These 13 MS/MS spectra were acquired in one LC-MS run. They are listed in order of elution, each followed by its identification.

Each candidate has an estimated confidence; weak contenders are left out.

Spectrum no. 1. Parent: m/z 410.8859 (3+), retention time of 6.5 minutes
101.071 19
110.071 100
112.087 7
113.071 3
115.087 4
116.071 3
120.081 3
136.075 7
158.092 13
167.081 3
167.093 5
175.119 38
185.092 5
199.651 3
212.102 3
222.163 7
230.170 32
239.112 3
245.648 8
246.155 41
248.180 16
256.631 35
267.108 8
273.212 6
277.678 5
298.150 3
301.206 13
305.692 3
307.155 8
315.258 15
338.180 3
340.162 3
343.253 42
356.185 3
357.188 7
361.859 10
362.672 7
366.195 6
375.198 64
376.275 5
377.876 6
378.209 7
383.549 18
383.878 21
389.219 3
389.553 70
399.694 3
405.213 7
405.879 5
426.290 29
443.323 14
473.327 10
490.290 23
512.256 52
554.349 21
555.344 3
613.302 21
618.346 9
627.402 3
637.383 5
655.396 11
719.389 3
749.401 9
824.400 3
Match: (+229.16)-LM(+15.99)QTHEAR 0.99
Explained peaks: H immonium (110.071), precursor-CH4SO 3+ (389.553), y3 (375.198), y4 (512.256), b1 (343.253), y2 (246.155), y1 (175.119), y4 2+ (256.631), intact tag (230.170), b2-CH4SO (426.290), b2 (490.290), y5 (613.302), b3-CH4SO (554.349), Q immonium (101.071), a1 (315.258), y1-NH3 (158.092), b4-CH4SO (655.396), b3 (618.346), y5 2+ (307.155), int. HE (267.108), R-NH3 immonium (112.087), y6-NH3 2+ (362.672), precursor-NH3 3+ (405.213), y3-H2O (357.188), int. TH (239.112), y7-CH4SO (824.400), b4 (719.389), y5-H2O 2+ (298.150)

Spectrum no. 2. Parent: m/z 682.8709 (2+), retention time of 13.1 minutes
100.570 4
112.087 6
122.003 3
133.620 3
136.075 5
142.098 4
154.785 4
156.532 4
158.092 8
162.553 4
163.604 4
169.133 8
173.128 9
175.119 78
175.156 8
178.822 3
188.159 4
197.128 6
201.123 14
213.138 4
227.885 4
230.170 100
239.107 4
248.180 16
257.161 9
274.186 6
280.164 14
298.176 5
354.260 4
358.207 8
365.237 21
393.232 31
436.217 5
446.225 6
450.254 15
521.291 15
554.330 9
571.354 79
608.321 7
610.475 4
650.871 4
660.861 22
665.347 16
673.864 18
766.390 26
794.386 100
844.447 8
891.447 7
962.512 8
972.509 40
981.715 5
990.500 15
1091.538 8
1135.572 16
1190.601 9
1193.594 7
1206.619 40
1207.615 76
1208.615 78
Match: (+229.16)-YGASGEPVTVR 0.99
Explained peaks: b6 (794.386), intact tag (230.170), y5 (571.354), y1 (175.119), y10 (972.509), b1 (393.232), a6 (766.390), a1 (365.237), precursor-H2O 2+ (673.864), b5 (665.347), b3 (521.291), b8 (990.500), b2 (450.254), int. PVT-H2O (280.164), int. VT (201.123), y2-NH3 (257.161), int. VT-CO (173.128), y5-NH3 (554.330), int. PV-CO (169.133), y8 (844.447), a8 (962.512), y3-NH3 (358.207), y1-NH3 (158.092), b4 (608.321), b7 (891.447), int. PV (197.128), R-NH3 immonium (112.087), y2 (274.186), int. PVT (298.176), Y immonium (136.075)

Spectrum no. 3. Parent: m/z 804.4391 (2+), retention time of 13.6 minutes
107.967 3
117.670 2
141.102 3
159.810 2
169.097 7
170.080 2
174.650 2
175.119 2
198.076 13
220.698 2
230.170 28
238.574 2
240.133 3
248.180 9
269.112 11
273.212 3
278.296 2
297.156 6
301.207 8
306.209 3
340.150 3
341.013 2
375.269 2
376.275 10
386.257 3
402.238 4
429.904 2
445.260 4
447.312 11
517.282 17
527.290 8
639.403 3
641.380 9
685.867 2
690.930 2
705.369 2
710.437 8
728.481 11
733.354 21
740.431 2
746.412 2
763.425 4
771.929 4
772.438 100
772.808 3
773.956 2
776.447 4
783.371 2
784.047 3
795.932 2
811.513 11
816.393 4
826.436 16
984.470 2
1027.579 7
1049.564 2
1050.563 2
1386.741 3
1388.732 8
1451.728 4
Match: (+229.16)-ATDTDM(+15.99)PAIAK(+229.16) 0.99
Explained peaks: precursor-CH4SO 2+ (772.438), intact tag (230.170), b5 (733.354), b3 (517.282), y5 (728.481), y2 (447.312), y1 (376.275), b1 (301.207), b6-CH4SO (816.393), a1 (273.212)

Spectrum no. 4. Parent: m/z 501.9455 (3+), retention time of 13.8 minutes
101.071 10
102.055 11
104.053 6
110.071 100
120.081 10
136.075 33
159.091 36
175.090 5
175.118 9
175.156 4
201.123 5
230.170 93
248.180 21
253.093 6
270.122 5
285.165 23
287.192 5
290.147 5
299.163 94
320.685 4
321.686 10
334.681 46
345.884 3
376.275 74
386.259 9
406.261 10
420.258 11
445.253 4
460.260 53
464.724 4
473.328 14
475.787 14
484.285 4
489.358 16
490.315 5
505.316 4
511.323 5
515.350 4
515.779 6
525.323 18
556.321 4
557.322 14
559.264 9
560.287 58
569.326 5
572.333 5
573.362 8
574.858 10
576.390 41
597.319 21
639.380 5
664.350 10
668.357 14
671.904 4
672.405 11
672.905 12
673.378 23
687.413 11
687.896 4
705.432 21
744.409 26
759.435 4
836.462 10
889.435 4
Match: (+229.16)-TEHAMESLK(+229.16) 0.99
Explained peaks: H immonium (110.071), b3 2+ (299.163), intact tag (230.170), y1 (376.275), b2 (460.260), b4 2+ (334.681), y3 (576.390), y4 (705.432), b3 (597.319), y2 (489.358), b4 (668.357), E immonium (102.055), M immonium (104.053), a3 (569.326), int. SL (201.123), y6-H2O 2+ (445.253), b6 2+ (464.724)

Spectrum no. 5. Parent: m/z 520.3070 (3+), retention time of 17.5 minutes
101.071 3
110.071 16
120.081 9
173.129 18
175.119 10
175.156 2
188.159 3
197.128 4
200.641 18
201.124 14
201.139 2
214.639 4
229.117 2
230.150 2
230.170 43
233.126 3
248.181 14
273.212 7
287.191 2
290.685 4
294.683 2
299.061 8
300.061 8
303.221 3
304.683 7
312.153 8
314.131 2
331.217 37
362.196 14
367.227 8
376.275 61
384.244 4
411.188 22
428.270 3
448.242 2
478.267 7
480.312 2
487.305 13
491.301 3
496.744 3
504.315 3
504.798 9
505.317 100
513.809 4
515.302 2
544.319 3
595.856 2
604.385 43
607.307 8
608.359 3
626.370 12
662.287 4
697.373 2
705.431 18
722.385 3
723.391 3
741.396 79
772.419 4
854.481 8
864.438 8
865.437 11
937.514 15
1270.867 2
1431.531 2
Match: (+229.16)-TPPTDLTVEK(+229.16) 0.99
Explained peaks: y2 (505.317), b5 (741.396), y1 (376.275), y3 (604.385), intact tag (230.170), b1 (331.217), int. PPTD (411.188), int. TV-CO (173.129), y4 (705.431), b7-H2O (937.514), int. TV (201.124), y2-H2O (487.305), b4 (626.370), b6 (854.481), b4-H2O (608.359), b5-H2O (723.391), a1 (303.221), b2 (428.270), int. DL (229.117)

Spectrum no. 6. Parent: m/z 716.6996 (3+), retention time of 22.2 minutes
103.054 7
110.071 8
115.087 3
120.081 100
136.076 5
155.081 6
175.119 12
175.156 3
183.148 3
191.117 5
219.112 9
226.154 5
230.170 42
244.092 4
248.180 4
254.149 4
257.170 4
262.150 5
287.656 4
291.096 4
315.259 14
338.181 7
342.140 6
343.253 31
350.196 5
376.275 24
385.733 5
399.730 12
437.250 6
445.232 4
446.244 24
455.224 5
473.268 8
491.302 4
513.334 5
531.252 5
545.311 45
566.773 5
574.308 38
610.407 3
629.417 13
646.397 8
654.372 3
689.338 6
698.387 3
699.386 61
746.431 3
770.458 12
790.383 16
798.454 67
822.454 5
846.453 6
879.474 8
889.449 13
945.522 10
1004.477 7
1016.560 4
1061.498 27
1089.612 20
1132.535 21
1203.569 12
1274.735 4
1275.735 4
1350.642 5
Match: (+229.16)-TDVPGVFAAGDVTDHVYR 0.99
Explained peaks: F immonium (120.081), b6 (798.454), b5 (699.386), b3 (545.311), intact tag (230.170), y4 (574.308), y9 (1061.498), b2 (446.244), y10 (1132.535), y6 (790.383), y7 (889.449), y1 (175.119), y11 (1203.569), a6 (770.458), b7 (945.522), int. FA (219.112), H immonium (110.071), y2 (338.181), y8 (1004.477), y5 (689.338), y3 (437.250), int. PG (155.081), int. FA-CO (191.117), y12 (1350.642), y9 2+ (531.252), y10 2+ (566.773), Y immonium (136.076), b8 (1016.560), int. AGD (244.092), int. VPG (254.149), y7 2+ (445.232), y4 2+ (287.656)
Probable co-eluting peptide: (+229.16)-LPIGPAYDK(+229.16) [z=2] - y1 (376.275), y2 (491.302), b4 (610.407), y5 (822.454), y6 (879.474), y8 (1089.612)

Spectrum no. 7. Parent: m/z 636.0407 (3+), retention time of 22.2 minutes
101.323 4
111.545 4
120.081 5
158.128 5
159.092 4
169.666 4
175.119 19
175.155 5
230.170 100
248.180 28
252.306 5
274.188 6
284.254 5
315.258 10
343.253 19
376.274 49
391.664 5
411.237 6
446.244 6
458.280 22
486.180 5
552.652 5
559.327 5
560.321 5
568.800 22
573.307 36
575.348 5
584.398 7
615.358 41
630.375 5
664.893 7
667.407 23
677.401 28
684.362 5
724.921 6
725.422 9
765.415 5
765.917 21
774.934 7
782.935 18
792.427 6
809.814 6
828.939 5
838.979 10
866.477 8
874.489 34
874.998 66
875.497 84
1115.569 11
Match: (+229.16)-LDDALK(+229.16)DVSDK(+229.16) 0.99
Explained peaks: intact tag (230.170), y1 (376.274), b7 2+ (615.358), b3 (573.307), y4 (677.401), y8 2+ (667.407), b2 (458.280), b10 2+ (765.917), b1 (343.253), a1 (315.258), y9 2+ isotope (725.422), b8 2+ (664.893), y9 2+ (724.921), y5 (792.427), y6 2+ (575.348), y3-H2O (560.321)

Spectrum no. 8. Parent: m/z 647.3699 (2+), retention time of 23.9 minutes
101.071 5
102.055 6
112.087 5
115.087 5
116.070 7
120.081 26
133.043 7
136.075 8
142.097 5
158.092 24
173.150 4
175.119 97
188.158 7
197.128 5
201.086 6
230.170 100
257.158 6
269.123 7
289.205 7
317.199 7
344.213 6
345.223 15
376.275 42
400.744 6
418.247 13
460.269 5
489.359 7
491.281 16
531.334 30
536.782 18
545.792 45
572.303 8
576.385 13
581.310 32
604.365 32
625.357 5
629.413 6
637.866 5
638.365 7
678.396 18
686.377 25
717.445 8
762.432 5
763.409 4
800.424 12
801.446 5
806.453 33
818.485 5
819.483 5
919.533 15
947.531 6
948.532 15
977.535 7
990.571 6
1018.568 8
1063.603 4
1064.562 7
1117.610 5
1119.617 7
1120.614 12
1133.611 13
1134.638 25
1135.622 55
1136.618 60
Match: (+229.16)-STIFQLAER 0.99
Explained peaks: intact tag (230.170), y1 (175.119), b5 (806.453), b3 (531.334), F immonium (120.081), y1-NH3 (158.092), b4 (678.396), b6 (919.533), b2 (418.247), b8 (1119.617), precursor-H2O 2+ (638.365), b1 (317.199), y8 (977.535), a1 (289.205), b7 (990.571), E immonium (102.055), R-NH3 immonium (112.087), Q immonium (101.071), y6 (763.409)

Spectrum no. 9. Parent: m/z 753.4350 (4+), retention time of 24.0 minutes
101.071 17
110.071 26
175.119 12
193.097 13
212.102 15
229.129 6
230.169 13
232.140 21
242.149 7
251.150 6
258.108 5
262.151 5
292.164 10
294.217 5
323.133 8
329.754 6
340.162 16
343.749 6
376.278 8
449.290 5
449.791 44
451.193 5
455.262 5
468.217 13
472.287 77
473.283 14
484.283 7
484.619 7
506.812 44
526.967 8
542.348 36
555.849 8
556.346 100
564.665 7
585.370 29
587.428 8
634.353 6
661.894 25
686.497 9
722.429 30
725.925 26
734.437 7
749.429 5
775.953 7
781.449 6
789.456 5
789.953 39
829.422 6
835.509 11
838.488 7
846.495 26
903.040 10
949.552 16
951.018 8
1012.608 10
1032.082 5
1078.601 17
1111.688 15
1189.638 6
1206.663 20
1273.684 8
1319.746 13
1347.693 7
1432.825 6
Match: (+229.16)-K(+229.16)VPDNVPNQQLLQENLHLPLSR 0.99
Explained peaks: b6 2+ (556.346), y4 (472.287), b5 2+ (506.812), b4 2+ (449.791), b10 2+ (789.953), y6 (722.429), y5 (585.370), b11 2+ (846.495), H immonium (110.071), b9 2+ (725.925), b8 2+ (661.894), y10 (1206.663), Q immonium (101.071), y9 (1078.601), y8 (949.552), int. PNQ (340.162), int. PN (212.102), b6 (1111.688), y11 (1319.746), intact tag (230.169), int. PNQQ (468.217), y1 (175.119), y7 (835.509), b5 (1012.608), b12 2+ (903.040), b2 (686.497), b1 (587.428), int. QL (242.149), y10-NH3 (1189.638), int. LH (251.150), b2 2+ (343.749), y12 (1432.825), y2 (262.151), int. QE (258.108), b1 2+ (294.217), y4-NH3 (455.262)

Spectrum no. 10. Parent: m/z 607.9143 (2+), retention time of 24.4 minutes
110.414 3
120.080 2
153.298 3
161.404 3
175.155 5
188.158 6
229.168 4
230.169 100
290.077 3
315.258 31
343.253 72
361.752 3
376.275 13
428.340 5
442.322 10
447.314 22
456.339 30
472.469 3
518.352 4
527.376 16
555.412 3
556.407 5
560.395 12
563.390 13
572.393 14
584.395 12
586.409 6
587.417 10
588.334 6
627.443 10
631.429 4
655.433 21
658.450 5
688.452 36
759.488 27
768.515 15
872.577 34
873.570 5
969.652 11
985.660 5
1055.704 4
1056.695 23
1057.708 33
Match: (+229.16)-LLAGALK(+229.16)A 0.99
Explained peaks: intact tag (230.169), b1 (343.253), y5 (688.452), y7 (872.577), a1 (315.258), b2 (456.339), y6 (759.488), y2 (447.314), b5 (655.433), b3 (527.376), b6 (768.515), b7 2+ (563.390), b4 (584.395), y3 (560.395), a2 (428.340), y4 (631.429)

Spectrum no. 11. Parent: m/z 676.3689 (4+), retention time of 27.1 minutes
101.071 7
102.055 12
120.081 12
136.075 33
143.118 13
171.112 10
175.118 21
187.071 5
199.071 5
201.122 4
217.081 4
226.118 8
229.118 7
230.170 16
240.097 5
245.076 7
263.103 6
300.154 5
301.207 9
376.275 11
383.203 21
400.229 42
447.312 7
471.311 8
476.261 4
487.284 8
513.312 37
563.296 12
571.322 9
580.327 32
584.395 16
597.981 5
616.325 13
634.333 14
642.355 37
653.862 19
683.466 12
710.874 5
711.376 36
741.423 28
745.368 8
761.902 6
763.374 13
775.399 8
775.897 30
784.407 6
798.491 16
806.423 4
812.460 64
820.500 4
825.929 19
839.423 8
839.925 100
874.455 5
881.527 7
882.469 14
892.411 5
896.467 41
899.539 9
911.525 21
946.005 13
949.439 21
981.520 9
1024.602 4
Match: (+229.16)-AWEEGK(+229.16)FDEQLVAVEIPQR 0.99
Explained peaks: b10 2+ (839.925), y7 (812.460), y3 (400.229), b11 2+ (896.467), y5 (642.355), y4 (513.312), b8 2+ (711.376), b6 2+ (580.327), b9 2+ (775.897), y6 (741.423), y8 (911.525), y3-NH3 (383.203), y1 (175.118), b7 2+ (653.862), intact tag (230.170), b12 2+ (946.005), b3 (616.325), int. VA-CO (143.118), E immonium (102.055), F immonium (120.081), int. VA (171.112), b13 2+ (981.520), b1 (301.207), b6-H2O 2+ (571.322), b4 (745.368), int. PQ (226.118), b2 (487.284), int. VE (229.118), int. DE (245.076), Q immonium (101.071), int. FD (263.103), int. AVE (300.154), int. EG (187.071), int. DE-CO (217.081), int. VE-CO (201.122)

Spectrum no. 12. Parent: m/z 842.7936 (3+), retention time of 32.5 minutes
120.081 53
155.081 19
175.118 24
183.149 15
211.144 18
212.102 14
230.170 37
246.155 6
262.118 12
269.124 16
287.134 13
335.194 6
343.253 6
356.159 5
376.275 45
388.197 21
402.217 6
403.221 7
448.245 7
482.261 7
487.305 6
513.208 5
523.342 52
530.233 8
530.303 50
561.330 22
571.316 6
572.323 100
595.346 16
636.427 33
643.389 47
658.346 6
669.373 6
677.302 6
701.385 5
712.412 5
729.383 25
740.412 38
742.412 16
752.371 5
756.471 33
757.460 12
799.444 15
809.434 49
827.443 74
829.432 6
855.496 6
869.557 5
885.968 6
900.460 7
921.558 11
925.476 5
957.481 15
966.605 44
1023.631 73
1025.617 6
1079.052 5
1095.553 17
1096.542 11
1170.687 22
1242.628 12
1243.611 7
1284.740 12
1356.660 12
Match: (+229.16)-LNDPASPGGGFNFGPLLLGNIAR 0.99
Explained peaks: b3 (572.323), b6 (827.443), y10 (1023.631), F immonium (120.081), y5 (530.303), b6-H2O (809.434), y6 (643.389), y9 (966.605), b5 (740.412), intact tag (230.170), y7 (756.471), y1 (175.118), y11 (1170.687), int. PG (155.081), int. PL (211.144), b10 (1095.553), int. PGGG (269.124), a6 (799.444), int. PL-CO (183.149), int. PGG (212.102), y12 (1284.740), int. FN (262.118), b12 (1356.660), b11 (1242.628), int. PGGGFN (530.233), b1 (343.253), b4 (669.373), y2 (246.155), y8 (869.557), a5 (712.412)

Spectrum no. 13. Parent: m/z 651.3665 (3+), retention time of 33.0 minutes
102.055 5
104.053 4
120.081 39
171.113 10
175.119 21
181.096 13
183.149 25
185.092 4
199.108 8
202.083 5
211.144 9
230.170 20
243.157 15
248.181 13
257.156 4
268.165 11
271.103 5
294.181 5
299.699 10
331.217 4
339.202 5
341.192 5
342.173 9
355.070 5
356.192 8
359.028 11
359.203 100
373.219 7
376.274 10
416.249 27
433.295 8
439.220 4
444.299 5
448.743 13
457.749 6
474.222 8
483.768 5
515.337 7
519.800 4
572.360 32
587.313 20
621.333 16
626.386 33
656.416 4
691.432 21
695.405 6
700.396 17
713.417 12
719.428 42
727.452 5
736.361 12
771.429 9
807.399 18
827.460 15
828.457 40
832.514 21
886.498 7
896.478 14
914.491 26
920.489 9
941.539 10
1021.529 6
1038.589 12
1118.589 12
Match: (+229.16)-WPISNSPLGALLDPSR 0.99
Explained peaks: y3 (359.203), y8 (828.457), b3 (626.386), b1 (416.249), b6 (914.491), int. PI-CO (183.149), y1 (175.119), intact tag (230.170), y5 (587.313), y6 (700.396), b5 (827.460), b6-H2O (896.478), b4 (713.417), y10 (1038.589), int. PLG (268.165), int. LG (171.113), y9 (941.539), y7 (771.429), int. PI (211.144), y3-NH3 (342.173), a6 (886.498), b4-H2O (695.405), int. PLGA (339.202), y3-H2O (341.192), int. SN (202.083), int. SP (185.092), y10 2+ (519.800)

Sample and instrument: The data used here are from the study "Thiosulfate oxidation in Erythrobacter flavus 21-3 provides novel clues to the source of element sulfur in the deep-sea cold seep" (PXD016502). Derived from Qipengyuania flava. The study asks how the cold-seep bacterium Erythrobacter flavus 21-3, which lacks the Sox complex, oxidises thiosulfate and makes zero-valent sulfur. TMT proteomics compared cells grown in 2216E medium with or without 40 mM thiosulfate, harvested at 18 h and 36 h, in three biological replicates. Candidate genes were then tested with knockout mutants. The sample: strain: 21-3; genome: CP032228; material: cells; genotype: wild type; medium: 2216E marine broth in artificial seawater. Protease for the digest: trypsin. How were the spectra acquired? On Q Exactive Plus, using HCD.